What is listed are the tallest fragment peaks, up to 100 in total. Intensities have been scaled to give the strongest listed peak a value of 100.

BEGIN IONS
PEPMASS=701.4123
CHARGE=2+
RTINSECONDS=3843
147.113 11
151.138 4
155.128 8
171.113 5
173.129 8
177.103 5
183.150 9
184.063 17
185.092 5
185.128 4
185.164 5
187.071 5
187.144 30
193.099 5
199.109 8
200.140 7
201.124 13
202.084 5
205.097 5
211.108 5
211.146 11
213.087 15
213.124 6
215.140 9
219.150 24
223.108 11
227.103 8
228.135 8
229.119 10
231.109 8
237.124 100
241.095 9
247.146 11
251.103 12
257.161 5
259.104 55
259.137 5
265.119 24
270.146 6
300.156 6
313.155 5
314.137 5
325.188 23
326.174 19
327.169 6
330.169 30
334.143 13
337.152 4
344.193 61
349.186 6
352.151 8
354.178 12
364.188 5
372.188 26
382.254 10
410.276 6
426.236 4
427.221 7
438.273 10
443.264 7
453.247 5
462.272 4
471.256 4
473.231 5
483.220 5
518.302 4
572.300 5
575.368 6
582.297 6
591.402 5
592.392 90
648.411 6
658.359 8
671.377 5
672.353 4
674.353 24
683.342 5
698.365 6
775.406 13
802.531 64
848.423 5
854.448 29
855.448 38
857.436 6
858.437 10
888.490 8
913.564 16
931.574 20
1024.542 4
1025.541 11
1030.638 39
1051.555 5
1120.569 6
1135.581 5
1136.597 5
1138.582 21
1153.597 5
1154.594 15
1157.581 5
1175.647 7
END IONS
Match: SGGGIVEPIPLNIK[+8.0142] - firm, 99%
Mods: a heavy SILAC label on K14
Elemental formula: C57[13C]6H108N14[15N]2O19
Calculated mass: 1400.8119 Da
Precursor mass error: -1.3 ppm
Matched intensity: 39%
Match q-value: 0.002
From protein: G patch domain-containing protein 11 (GPATCH11, Q8N954)
Species: Homo sapiens
Measured neutral mass: 1400.810 Da
Residues whose order the peaks leave open: S1-G3, P8-I9, P10-L11, N12-I13
Assigned peaks:
mz,ion
155.128,y1
382.254,y3
592.392,y5
802.531,y7
931.574,y8
1030.638,y9
202.084,b3
259.104,b4
372.188,b5
471.256,b6
575.368,y5-NH3
913.564,y8-H2O
241.095,b4-H2O
354.178,b5-H2O
453.247,b6-H2O
582.297,b7-H2O
231.109,a4
344.193,a5
443.264,a6
228.135,internal-GGI
325.188,internal-PLN
326.174,internal-VEP
438.273,internal-IPLN
648.411,internal-PIPLNI

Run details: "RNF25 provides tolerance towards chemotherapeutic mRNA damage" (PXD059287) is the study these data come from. The biological source of the sample is Homo sapiens. The sample: strain: HAP1; material: cells; dose: 5 µM; time: 4 hours; extract: diGly (ubiquitin remnant) peptide enrichment. The proteins had been digested by trypsin. Instrument: Q Exactive Plus; fragmentation: HCD.